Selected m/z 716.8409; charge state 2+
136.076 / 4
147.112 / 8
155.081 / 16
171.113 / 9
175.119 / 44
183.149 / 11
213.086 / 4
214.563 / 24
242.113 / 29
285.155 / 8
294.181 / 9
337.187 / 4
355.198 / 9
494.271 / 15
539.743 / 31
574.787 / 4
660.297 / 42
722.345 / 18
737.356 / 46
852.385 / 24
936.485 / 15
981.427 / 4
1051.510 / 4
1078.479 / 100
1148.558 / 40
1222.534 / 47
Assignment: LPGSPEDGADTFAR
How sure: 0.99
Mods: none
Theoretical neutral mass: 1431.6630 Da
Error: +2.9 ppm
Share of listed intensity explained: 74%
Cleavages seen: 8 of 13
Stretches of unproven order: G3-S4, G8-D10, T11-A13
Assignments:
  175.12 y1
  494.27 y4
  737.36 y7
  852.39 y8
  981.43 y9
  1078.48 y10
  539.74 y10(2+)
  1222.53 y12
  660.30 y13(2+)
  355.20 b4
  337.19 b4-H2O
  183.15 a2
  155.08 internal-PG
  242.11 internal-PGS

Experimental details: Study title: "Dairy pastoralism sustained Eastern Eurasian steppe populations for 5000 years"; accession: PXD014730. The sample: organism: Homo sapiens (ancient); material: dental calculus; extract: demineralized, SP3 protein extraction. Digestion was done with trypsin. Mass spectrometer used: Q Exactive.